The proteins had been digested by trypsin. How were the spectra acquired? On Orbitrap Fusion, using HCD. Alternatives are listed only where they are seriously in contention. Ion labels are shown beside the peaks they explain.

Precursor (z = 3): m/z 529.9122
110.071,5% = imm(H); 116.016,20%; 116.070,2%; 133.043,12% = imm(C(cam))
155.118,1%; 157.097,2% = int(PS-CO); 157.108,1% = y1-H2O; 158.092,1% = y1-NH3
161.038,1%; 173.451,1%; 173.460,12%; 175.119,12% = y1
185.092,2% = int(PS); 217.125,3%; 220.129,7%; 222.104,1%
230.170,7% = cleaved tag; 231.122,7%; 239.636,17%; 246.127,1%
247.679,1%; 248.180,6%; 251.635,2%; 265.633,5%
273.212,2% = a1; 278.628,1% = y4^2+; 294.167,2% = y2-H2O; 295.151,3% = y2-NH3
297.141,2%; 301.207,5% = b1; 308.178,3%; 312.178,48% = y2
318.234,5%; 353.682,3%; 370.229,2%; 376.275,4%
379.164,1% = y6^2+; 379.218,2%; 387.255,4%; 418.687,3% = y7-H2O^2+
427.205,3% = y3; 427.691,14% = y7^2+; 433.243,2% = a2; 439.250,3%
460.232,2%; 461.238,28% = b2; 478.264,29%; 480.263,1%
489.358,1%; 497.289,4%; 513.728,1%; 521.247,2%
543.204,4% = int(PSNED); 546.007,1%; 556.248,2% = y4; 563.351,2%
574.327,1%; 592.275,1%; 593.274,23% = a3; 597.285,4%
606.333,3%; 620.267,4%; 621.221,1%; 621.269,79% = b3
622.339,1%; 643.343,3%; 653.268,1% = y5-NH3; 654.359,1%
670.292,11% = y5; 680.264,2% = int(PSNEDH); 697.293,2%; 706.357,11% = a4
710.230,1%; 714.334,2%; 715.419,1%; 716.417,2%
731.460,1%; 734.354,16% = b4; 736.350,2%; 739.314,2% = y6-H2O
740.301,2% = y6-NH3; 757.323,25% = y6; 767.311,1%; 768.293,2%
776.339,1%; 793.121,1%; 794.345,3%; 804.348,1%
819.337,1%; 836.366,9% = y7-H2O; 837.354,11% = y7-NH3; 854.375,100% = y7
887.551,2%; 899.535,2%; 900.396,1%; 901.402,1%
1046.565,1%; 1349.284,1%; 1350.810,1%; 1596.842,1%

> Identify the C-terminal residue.
It is arginine (R).

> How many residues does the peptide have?
The peptide is 11 residues long.

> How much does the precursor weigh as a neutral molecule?
1586.715 Da, where the mass equals 3 times (m/z − 1.00728).

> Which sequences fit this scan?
{"(tmt)-AC(cam)C(cam)IPSNEDHR": "99%"}

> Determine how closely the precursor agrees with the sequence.
That is an error of +1.0 ppm, since the calculated m/z is 529.9117.

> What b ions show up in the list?
b1, b2, b3 and b4.